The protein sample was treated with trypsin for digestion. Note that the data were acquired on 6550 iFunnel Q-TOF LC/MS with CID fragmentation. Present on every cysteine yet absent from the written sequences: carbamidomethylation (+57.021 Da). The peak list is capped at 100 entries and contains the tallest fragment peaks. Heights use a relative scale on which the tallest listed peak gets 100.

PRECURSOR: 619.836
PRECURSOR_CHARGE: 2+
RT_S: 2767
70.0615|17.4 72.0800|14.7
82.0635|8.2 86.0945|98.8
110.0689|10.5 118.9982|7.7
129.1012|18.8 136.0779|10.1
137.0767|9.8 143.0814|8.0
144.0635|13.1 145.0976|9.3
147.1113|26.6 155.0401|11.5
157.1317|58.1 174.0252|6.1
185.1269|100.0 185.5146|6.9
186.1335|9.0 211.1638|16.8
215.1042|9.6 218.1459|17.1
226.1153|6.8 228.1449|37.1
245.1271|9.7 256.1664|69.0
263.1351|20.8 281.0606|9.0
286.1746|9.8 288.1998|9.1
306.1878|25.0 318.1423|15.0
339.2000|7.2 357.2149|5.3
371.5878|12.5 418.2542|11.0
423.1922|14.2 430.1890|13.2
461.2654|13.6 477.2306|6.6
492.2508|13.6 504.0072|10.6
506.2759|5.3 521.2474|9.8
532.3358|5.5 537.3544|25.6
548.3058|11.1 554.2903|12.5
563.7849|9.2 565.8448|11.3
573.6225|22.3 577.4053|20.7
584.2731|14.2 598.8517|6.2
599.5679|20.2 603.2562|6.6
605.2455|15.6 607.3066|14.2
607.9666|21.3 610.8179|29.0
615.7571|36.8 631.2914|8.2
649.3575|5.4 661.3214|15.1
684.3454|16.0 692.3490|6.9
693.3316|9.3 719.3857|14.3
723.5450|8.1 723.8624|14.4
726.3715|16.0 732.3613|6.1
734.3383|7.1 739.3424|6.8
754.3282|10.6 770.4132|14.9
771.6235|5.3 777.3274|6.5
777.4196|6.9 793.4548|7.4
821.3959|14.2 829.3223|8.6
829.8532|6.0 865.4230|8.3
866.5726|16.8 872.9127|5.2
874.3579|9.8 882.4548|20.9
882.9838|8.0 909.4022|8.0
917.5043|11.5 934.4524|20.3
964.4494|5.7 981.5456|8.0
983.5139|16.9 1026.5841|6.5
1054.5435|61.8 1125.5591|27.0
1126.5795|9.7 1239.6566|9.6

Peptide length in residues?
12 residues long.

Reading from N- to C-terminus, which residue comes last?
Lysine, K.

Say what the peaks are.
  72.0800 immonium V
  86.0945 immonium L/I
  129.1012 y1-H2O
  136.0779 immonium Y
  143.0814 int AA
  147.1113 y1
  157.1317 a2
  185.1269 b2
  218.1459 y2
  256.1664 b3
  339.2000 b4-H2O
  357.2149 b4
  418.2542 y4
  492.2508 y9++
  554.2903 y11-H2O++
  607.3066 b6
  610.8179 prec-H2O++
  719.3857 y7
  821.3959 b8
  865.4230 y8-NH3
  882.4548 y8
  983.5139 y9
  1054.5435 y10
  1125.5591 y11

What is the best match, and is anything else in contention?
- IAATYSDVLSAK [almost certain, 99%]